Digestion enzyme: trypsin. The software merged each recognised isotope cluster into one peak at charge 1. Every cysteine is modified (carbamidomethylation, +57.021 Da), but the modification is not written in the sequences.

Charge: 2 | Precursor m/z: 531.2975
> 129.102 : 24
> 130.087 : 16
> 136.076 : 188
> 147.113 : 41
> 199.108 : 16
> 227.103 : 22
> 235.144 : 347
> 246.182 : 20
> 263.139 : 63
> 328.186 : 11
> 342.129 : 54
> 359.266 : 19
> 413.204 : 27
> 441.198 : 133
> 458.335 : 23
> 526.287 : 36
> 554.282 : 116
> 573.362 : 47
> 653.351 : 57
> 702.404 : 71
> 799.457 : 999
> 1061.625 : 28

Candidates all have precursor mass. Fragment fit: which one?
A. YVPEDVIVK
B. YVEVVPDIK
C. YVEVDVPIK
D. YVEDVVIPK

The answer is A.

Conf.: 99%
Identified fragments: y1 = 147.11 | y2 = 246.18 | y3 = 359.27 | y4 = 458.34 | y5 = 573.36 | y6 = 702.40 | y7 = 799.46 | b2 = 263.14 | y1-H2O = 129.10 | y1-NH3 = 130.09 | a2 = 235.14 | int. PE-CO = 199.11 | int. PE = 227.10 | int. DVI = 328.19 | int. PED = 342.13 | int. VPED = 441.20 | int. PEDVI = 554.28 | int. PEDVIV = 653.35 | Imm-Y = 136.08